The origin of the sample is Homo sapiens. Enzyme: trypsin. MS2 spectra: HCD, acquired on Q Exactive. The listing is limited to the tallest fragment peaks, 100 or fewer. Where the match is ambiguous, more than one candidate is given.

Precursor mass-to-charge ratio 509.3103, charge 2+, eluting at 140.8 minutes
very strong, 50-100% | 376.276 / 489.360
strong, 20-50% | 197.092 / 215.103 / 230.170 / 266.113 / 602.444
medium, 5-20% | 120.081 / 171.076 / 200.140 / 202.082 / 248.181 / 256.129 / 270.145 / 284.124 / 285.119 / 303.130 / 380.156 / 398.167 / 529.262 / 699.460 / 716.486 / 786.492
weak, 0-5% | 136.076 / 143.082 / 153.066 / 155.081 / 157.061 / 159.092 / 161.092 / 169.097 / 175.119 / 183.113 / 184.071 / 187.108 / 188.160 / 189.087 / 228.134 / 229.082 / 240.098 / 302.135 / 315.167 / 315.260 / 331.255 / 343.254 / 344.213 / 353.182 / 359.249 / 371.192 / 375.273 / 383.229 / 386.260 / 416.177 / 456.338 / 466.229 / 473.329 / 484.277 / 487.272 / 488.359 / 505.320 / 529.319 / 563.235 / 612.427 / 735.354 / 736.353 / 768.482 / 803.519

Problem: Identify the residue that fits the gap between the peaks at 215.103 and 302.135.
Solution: Here the gap is 87.032, a match for serine (S) with its residue mass of 87.032.

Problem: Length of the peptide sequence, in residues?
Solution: 7 residues.

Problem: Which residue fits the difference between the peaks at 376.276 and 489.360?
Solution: Gap: 113.084 | Match: leucine or isoleucine (L/I) | Residue mass: 113.084

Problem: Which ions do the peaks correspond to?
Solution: 376.28 = y1 +K[TMT6plex]; 489.36 = y2 +L; 602.44 = y3 +L; 716.49 = y4 +N; 803.52 = y5 +S; 215.10 = b2 +[Acetyl]-AT; 302.14 = b3 +S; 416.18 = b4 +N; 529.26 = b5 +L; 359.25 = y1-NH3; 699.46 = y4-NH3; 786.49 = y5-NH3; 197.09 = b2-H2O; 284.12 = b3-H2O; 398.17 = b4-H2O; 187.11 = a2; 161.09 = int TS-CO; 171.08 = int TS-H2O; 184.07 = int SN-H2O; 189.09 = int TS; 200.14 = int NL-CO; 202.08 = int SN; 228.13 = int NL; 285.12 = int TSN-H2O; 303.13 = int TSN; 315.17 = int SNL; 230.17 = tag ion

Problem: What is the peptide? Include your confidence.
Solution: [Acetyl]-ATSNLLK[TMT6plex]
Confidence: 0.99

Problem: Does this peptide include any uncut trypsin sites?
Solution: None present.

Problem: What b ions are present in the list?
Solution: b2, b3, b4 and b5.

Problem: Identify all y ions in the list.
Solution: y1, y2, y3, y4 and y5.

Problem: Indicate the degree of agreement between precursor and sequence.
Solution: The calculated value is m/z 509.3107, and the resulting error is -0.8 ppm.